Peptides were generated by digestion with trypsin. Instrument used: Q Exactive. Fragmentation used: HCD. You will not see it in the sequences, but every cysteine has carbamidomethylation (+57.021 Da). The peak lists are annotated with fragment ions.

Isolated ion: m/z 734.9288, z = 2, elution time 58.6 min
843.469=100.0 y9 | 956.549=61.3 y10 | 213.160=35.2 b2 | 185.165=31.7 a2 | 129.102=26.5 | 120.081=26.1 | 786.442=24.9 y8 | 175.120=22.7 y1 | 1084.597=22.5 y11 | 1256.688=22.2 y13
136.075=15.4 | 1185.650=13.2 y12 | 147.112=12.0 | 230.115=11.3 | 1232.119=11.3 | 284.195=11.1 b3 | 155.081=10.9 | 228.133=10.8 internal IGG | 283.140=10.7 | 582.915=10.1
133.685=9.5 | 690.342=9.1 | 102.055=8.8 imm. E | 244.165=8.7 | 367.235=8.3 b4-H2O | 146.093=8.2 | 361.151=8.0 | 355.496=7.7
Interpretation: LVATQIGGAEALVAR
Certainty: 0.99
Mods: none | Molecular formula: C64H113N19O20 | Calculated mass: 1467.8409 Da | Error: +1.4 ppm | Bond coverage: 7 of 14 | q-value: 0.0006